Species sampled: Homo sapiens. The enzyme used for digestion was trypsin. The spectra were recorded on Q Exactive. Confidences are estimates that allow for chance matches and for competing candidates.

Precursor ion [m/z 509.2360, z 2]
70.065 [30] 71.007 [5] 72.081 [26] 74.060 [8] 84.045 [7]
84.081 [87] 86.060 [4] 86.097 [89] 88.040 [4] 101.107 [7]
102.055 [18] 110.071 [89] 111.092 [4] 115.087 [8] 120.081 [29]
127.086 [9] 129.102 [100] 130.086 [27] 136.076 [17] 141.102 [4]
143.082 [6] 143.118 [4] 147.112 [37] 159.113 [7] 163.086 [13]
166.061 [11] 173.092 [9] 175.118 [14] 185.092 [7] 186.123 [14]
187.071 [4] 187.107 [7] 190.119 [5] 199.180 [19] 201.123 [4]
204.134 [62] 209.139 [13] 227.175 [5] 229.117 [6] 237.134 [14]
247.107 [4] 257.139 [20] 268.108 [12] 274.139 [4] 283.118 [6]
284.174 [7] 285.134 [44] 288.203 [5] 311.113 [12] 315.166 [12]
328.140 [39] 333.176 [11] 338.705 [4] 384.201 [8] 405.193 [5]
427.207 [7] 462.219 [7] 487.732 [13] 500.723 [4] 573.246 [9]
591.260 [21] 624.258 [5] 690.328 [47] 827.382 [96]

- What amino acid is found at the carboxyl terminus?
  Lysine [K].

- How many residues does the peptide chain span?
  Residues: 8.

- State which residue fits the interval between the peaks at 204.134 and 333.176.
  That is a gap of 129.042, so it matches glutamate (E) (residue mass 129.043).

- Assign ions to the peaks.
  147.112 is y1 | 204.134 is y2 | 333.176 is y3 | 462.219 is y4 | 591.260 is y5 | 690.328 is y6 | 827.382 is y7 | 328.140 is b2 | 427.207 is b3 | 129.102 is y1-H2O | 130.086 is y1-NH3 | 186.123 is y2-H2O | 187.107 is y2-NH3 | 315.166 is y3-H2O | 573.246 is y5-H2O | 405.193 is y7-H2O 2+ | 163.086 is a1 | 500.723 is prec-NH3 2+ | 187.071 is int(EG) | 201.123 is int(VE-CO) | 209.139 is int(HV-CO) | 229.117 is int(VE) | 237.134 is int(HV) | 72.081 is imm V | 84.045 is imm E-H2O | 84.081 is imm K-NH3 | 101.107 is imm K | 102.055 is imm E | 110.071 is imm H | 120.081 is imm F

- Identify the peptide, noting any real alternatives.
  (+43.01)-FHVEEEGK, 90%

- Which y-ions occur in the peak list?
  y1, y2, y3, y4, y5, y6 and y7.

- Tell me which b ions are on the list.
  b2 and b3.

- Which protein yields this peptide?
  Phosphoglycerate kinase 1 (PGK1, P00558), residues 124 to 131; it is shared, with other genes numbering 1.

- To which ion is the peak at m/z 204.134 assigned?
  Peak m/z 204.134 -> y2: the last 2 residues (GK), charge 1+.